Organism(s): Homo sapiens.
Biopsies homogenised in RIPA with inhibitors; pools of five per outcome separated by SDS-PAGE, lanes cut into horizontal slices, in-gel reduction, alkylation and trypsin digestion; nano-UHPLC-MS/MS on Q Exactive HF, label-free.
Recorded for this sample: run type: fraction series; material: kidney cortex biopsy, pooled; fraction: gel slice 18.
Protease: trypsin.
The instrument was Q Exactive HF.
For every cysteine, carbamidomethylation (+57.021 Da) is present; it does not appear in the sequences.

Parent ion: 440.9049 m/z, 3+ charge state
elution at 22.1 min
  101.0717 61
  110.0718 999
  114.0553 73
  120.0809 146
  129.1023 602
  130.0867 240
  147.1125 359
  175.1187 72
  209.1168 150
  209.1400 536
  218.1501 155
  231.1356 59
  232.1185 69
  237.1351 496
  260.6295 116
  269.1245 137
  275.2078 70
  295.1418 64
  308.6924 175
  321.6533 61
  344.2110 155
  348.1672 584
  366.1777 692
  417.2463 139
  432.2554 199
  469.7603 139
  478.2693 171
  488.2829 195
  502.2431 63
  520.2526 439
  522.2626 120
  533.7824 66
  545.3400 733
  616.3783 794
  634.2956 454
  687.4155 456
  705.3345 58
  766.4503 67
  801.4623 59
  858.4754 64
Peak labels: {"147.1125": "y1 +K", "432.2554": "y3 +RE", "545.3400": "y4 +I", "616.3783": "y5 +A", "308.6924": "y5 2+", "687.4155": "y6 +A", "344.2110": "y6 2+", "801.4623": "y7 +N", "858.4754": "y8 +G", "478.2693": "y9 2+ +P", "237.1351": "b2 +HV", "366.1777": "b3 +E", "232.1185": "b4 2+ +P", "520.2526": "b5 +G", "260.6295": "b5 2+", "634.2956": "b6 +N", "705.3345": "b7 +A", "129.1023": "y1-H2O", "130.0867": "y1-NH3", "469.7603": "y9-NH3 2+", "533.7824": "y10-H2O 2+", "348.1672": "b3-H2O", "502.2431": "b5-H2O", "209.1400": "a2", "269.1245": "internal PGN", "110.0718": "immonium H"}
Shortlist: {"HVEPGNAAIREK": "99%"}
Modifications: none
Chemical formula: C56H93N19O18
Explained intensity: 86%
Backbone bonds with an ion: 9 of 11
Source protein: Hydroxyacylglutathione hydrolase, mitochondrial (HAGH, Q16775)
Species: Homo sapiens
Measured neutral mass: 1319.693 Da
Order not fixed by the main ion series: H1-V2, R10-E11